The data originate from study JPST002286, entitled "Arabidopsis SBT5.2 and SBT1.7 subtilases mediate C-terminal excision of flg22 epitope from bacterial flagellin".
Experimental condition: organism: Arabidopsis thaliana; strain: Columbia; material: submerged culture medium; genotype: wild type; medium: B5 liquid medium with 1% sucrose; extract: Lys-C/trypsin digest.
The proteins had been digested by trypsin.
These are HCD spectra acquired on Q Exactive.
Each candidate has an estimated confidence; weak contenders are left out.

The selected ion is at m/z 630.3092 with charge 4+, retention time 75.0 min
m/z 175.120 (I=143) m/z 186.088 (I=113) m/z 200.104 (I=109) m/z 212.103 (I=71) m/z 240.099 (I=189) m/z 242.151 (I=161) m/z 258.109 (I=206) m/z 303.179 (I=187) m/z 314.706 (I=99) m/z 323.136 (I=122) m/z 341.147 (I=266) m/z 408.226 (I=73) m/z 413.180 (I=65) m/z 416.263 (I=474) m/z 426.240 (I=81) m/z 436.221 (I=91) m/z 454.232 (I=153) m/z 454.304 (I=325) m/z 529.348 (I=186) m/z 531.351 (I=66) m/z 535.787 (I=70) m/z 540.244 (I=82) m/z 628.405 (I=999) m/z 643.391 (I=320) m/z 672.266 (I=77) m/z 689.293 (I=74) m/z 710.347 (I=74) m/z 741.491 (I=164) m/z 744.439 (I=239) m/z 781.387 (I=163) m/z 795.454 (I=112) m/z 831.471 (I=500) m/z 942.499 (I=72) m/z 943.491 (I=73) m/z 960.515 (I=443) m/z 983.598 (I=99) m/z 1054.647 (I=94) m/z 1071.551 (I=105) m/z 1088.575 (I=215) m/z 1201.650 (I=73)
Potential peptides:
* ANDGMSLAQTAEGALQESTNILQR, probability 99%
Precursor mass error: -2.1 ppm
Explained intensity: 56%
Backbone bonds with an ion: 12 of 23
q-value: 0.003
From protein: Flagellin (fliC, Q884Y7)
Observed mass: 2517.208 Da
Residues whose order the peaks leave open: A1-N2, D3-L7, A8-A14
Fragment assignments:
y1 175.120
y2 303.179
y3 416.263
y4 529.348
y5 643.391
y6 744.439
y7 831.471
y8 960.515
y9 1088.575
y10 1201.650
b2 186.088
b7 689.293
y8-H2O 942.499
y8-NH3 943.491
y9-NH3 1071.551
y9-H2O 2+ 535.787
b7-NH3 672.266
AQ internal 200.104
QE-H2O internal 240.099
LQ internal 242.151
QE internal 258.109